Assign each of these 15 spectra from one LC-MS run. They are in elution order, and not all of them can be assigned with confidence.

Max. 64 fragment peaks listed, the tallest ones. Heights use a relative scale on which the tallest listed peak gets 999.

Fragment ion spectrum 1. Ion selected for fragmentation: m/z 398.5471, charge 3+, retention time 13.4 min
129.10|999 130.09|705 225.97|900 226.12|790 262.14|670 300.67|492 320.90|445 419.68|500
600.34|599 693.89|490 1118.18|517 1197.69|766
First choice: KHEQAPQIDK
Assignment confidence: 0.60
Alternative assignments: -
Explained peaks:
- y1-H2O, 129.10
- y1-NH3, 130.09
- y2, 262.14
- y5, 600.34
- y5^2+, 300.67

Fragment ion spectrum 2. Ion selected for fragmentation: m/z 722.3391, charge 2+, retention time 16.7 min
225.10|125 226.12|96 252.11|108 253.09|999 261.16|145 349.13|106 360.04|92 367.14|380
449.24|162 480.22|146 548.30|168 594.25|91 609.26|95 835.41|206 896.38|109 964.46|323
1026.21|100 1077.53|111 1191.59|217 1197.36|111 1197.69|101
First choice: DHNIEATDVSTNK
Assignment confidence: 0.99
Alternative assignments: -
Explained peaks:
- b2, 253.09
- b3, 367.14
- y9, 964.46
- y11, 1191.59
- y8, 835.41
- y5, 548.30
- y4, 449.24
- b4, 480.22
- y2, 261.16
- a2, 225.10
- y10, 1077.53
- b8, 896.38
- b3-H2O, 349.13
- b5, 609.26

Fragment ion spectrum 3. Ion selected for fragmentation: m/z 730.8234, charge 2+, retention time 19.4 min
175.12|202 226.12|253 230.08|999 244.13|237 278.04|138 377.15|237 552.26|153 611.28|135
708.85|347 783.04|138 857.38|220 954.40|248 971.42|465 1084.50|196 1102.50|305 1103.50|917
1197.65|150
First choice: DNFLNDQSNEHK
Assignment confidence: 0.90
Alternative assignments: -
Explained peaks:
- b2, 230.08
- y8, 971.42
- y8-NH3, 954.40
- b3, 377.15
- y7, 857.38
- y9, 1084.50

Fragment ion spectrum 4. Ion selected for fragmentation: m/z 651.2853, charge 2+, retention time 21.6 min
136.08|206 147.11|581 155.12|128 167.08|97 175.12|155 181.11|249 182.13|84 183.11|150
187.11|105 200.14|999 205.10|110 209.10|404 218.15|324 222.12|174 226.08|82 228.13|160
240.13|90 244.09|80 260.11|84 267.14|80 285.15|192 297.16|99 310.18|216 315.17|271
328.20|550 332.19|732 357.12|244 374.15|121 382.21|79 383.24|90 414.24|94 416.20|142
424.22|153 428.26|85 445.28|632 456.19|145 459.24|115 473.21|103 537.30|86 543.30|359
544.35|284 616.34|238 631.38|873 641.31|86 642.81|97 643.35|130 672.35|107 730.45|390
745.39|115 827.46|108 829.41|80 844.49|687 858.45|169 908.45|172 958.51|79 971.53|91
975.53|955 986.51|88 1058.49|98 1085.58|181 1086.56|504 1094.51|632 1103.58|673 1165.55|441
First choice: NEDNEYINYK
Assignment confidence: 0.90
Alternative assignments: -
Explained peaks:
- y1, 147.11
- imm. Y, 136.08
- y3, 424.22
- y4, 537.30
- b2-H2O, 226.08
- y6, 829.41
- b2, 244.09
Looks chimeric with: AKQMNVSVINAK, charge 2, m/z 651.86; its peaks: b2 200.14, y2 218.15, b3 328.20, y3 332.19, y4 445.28, b4 459.24, y5 544.35, y6 631.38, b6 672.35, y8 844.49, b8 858.45, b9 971.53, y9 975.53, b10 1085.58, y10 1103.58

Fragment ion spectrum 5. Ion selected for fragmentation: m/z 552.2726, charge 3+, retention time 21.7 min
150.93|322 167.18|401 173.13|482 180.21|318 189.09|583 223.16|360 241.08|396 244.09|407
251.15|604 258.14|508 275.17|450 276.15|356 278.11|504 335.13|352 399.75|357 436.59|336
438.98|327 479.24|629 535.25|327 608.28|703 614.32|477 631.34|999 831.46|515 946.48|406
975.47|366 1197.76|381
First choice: HINNETDSIQENLK
Assignment confidence: 0.90
Alternative assignments: -
Explained peaks:
- y5, 631.34
- b5, 608.28
- b4, 479.24
- b2, 251.15
- y7, 831.46
- y5-NH3, 614.32
- y8, 946.48
- a2, 223.16

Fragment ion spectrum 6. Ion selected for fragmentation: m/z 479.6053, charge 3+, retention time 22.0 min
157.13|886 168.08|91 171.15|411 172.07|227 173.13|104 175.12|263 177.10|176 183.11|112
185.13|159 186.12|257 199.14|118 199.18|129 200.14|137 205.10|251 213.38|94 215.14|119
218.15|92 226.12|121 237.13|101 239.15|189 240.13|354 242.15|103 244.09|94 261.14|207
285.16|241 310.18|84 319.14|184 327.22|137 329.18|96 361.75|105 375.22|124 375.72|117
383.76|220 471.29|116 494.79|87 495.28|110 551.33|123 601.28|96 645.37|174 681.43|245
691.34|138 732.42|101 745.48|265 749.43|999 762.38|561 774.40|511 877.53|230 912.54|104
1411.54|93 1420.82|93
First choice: FGNLQKPTFTKR
Assignment confidence: 0.99
Alternative assignments: -
Explained peaks:
- y6, 749.43
- y1, 175.12
- b2, 205.10
- internal-GNL, 285.16
- y7, 877.53
- b3, 319.14
- a2, 177.10
- y11^2+, 645.37
- y6^2+, 375.22
- y4, 551.33
- y8-NH3^2+, 494.79

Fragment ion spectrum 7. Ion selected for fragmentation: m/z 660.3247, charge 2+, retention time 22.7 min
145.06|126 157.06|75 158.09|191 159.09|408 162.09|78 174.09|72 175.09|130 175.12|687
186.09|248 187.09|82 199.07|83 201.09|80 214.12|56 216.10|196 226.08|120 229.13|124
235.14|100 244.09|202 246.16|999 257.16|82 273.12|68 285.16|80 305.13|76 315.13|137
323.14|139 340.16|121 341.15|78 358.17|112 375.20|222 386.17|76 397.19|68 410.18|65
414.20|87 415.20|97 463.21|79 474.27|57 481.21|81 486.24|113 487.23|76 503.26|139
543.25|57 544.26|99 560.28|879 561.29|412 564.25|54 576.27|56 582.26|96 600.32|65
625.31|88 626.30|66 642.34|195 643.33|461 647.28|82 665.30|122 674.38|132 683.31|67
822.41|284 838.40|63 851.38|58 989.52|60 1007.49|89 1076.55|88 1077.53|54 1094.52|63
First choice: NESSDIISVNNK
Assignment confidence: 0.99
Alternative assignments: -
Explained peaks:
- y3, 375.20
- b2, 244.09
- a2, 216.10
- y6, 674.38
- b2-H2O, 226.08
- y3-NH3, 358.17
- y10, 1076.55
- y9, 989.52
- y4, 474.27

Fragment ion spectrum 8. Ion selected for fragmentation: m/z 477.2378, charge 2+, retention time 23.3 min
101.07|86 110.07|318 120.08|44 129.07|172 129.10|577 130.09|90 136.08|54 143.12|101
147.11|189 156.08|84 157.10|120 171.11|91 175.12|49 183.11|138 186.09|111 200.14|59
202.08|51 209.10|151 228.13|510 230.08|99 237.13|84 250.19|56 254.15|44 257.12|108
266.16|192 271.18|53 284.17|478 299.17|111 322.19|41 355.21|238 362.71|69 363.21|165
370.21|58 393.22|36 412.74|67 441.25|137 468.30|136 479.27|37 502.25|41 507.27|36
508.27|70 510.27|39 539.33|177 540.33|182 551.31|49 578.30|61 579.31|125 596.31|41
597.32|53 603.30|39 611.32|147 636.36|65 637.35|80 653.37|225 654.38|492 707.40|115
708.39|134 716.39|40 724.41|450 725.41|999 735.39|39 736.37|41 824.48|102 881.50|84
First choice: NDITTSFR
Assignment confidence: 0.90
Alternative assignments: -
Explained peaks:
- y6, 724.41
- y5, 611.32
- b2, 230.08
- y6^2+, 362.71
- a2, 202.08
- y1, 175.12
- imm. F, 120.08
- y2, 322.19
- y4, 510.27

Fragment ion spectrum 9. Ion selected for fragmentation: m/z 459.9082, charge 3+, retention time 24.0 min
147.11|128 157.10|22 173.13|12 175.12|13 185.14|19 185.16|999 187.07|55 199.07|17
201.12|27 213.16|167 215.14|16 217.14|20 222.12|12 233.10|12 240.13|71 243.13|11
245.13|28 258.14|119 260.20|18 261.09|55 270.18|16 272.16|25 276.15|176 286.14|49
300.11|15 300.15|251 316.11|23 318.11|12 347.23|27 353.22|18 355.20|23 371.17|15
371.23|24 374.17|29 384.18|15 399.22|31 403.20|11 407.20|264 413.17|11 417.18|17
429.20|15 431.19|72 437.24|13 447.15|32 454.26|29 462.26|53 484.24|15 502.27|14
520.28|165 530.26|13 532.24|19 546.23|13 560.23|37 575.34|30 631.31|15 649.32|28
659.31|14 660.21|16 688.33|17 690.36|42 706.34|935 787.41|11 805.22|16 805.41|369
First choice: EKLTSEDLDSIK
Assignment confidence: 0.90
Alternative assignments: -
Explained peaks:
- y1, 147.11
- b2, 258.14
- b2-H2O, 240.13
- y4, 462.26
- y6, 690.36
- y5, 575.34
- b4-H2O, 454.26
- y3, 347.23
- b3, 371.23
- b3-H2O, 353.22
- y2, 260.20

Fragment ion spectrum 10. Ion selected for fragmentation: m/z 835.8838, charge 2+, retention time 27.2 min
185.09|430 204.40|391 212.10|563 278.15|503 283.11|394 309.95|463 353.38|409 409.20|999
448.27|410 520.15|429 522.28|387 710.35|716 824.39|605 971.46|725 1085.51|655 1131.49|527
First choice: QTNNQNFNSTIMMK
Assignment confidence: 0.99
Alternative assignments: -
Explained peaks:
- y3, 409.20
- y8, 971.46
- y6, 710.35
- y9, 1085.51
- y7, 824.39
- b2-H2O, 212.10
- b10-H2O, 1131.49
- y2, 278.15
- y4, 522.28

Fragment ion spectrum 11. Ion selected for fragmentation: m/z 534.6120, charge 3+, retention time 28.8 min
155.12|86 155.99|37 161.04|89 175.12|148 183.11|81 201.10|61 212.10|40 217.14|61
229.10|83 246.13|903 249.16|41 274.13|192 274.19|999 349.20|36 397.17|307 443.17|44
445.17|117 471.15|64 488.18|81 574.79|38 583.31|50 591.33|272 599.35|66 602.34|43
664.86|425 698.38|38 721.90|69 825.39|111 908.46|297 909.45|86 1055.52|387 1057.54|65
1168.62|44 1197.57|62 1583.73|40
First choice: C[Carbamidomethyl]IFPNSQRPLDVR
Assignment confidence: 0.90
Alternative assignments: -
Explained peaks:
- y2, 274.19
- a2, 246.13
- y11^2+, 664.86
- y10^2+, 591.33
- b2, 274.13
- y1, 175.12
- y5, 599.35
- internal-PN, 212.10

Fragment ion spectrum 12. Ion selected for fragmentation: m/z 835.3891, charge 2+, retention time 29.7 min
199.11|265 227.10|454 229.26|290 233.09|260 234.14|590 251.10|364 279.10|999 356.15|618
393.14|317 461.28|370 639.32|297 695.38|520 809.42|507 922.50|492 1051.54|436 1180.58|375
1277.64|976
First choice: YDNPEEINSFNISK
Assignment confidence: 0.99
Alternative assignments: -
Explained peaks:
- b2, 279.10
- y11, 1277.64
- internal-PEE, 356.15
- y2, 234.14
- y6, 695.38
- y7, 809.42
- y8, 922.50
- internal-PE, 227.10
- y9, 1051.54
- y10, 1180.58
- y4, 461.28
- a2, 251.10
- b3, 393.14
- y11^2+, 639.32

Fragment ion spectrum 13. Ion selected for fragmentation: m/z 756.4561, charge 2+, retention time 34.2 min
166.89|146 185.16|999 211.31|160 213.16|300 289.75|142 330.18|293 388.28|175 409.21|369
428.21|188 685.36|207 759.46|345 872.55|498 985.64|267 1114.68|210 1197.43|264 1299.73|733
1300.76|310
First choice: VIGQEIIIEEIKK
Assignment confidence: 0.90
Alternative assignments: -
Explained peaks:
- a2, 185.16
- y7, 872.55
- y6, 759.46
- b2, 213.16
- y8, 985.64
- y9, 1114.68
- internal-IGQE, 428.21

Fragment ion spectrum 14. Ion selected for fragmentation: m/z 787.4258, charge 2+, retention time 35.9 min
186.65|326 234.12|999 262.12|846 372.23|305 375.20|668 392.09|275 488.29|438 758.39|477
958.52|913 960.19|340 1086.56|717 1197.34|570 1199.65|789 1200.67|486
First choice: NFILQSLNNQNIR
Assignment confidence: 0.90
Alternative assignments: -
Explained peaks:
- a2, 234.12
- y8, 958.52
- b2, 262.12
- y10, 1199.65
- y9, 1086.56
- b3, 375.20
- y6, 758.39
- b4, 488.29

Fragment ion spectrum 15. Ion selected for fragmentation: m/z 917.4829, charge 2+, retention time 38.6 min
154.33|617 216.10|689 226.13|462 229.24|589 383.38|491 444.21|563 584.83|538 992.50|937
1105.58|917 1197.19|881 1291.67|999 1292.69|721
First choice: SQIDVSVIYVEPDTLR
Assignment confidence: 0.90
Alternative assignments: -
Explained peaks:
- y11, 1291.67
- y8, 992.50
- y9, 1105.58
- b2, 216.10
- b4, 444.21

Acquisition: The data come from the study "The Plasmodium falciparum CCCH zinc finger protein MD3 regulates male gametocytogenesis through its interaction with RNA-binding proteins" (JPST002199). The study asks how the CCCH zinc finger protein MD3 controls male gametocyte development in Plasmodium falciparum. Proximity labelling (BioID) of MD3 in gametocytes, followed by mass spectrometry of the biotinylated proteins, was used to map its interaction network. Recorded for this sample: organism: Plasmodium falciparum. The digesting enzyme was trypsin. Precursor fragmentation: HCD.